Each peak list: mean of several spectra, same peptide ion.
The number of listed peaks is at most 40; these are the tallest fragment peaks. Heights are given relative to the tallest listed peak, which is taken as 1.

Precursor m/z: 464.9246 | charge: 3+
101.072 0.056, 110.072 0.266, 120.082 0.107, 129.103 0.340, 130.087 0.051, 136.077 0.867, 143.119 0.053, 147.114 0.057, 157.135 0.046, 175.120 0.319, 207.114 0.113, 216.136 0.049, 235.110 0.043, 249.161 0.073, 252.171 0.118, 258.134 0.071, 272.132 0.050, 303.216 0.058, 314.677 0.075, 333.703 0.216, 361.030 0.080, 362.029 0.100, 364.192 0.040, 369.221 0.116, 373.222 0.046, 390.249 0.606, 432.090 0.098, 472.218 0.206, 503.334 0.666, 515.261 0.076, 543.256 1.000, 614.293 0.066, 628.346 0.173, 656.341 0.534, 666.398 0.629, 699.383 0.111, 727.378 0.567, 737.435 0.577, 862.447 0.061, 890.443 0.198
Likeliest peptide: ARDEAIAYLSKR (secure)
Modifications: none
Formula: C60H101N19O19
Calculated monoisotopic mass: 1391.7521 Da
Share of listed intensity explained: 83%
Source protein: Protein translocase subunit SecD (secD, P0AG90)
Taxon: Escherichia coli
Marked peaks:
101.072 0.056 [unassigned], 110.072 0.266 [unassigned], 120.082 0.107 [unassigned], 129.103 0.340 [unassigned], 130.087 0.051 [unassigned], 136.077 0.867 [imm. Y], 143.119 0.053 [unassigned], 147.114 0.057 [unassigned], 157.135 0.046 [unassigned], 175.120 0.319 [y1], 207.114 0.113 [AY-CO internal], 216.136 0.049 [SK internal], 235.110 0.043 [AY internal], 249.161 0.073 [unassigned], 252.171 0.118 [y4^2], 258.134 0.071 [unassigned], 272.132 0.050 [b5^2], 303.216 0.058 [y2], 314.677 0.075 [unassigned], 333.703 0.216 [y5^2], 361.030 0.080 [unassigned], 362.029 0.100 [unassigned], 364.192 0.040 [b7^2], 369.221 0.116 [y6^2], 373.222 0.046 [y3-NH3], 390.249 0.606 [y3], 432.090 0.098 [unassigned], 472.218 0.206 [b4], 503.334 0.666 [y4], 515.261 0.076 [a5], 543.256 1.000 [b5], 614.293 0.066 [unassigned], 628.346 0.173 [a6], 656.341 0.534 [b6], 666.398 0.629 [y5], 699.383 0.111 [a7], 727.378 0.567 [b7], 737.435 0.577 [y6], 862.447 0.061 [a8], 890.443 0.198 [b8]

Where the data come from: The analysed material came from Escherichia coli. Which fragmentation method? HCD.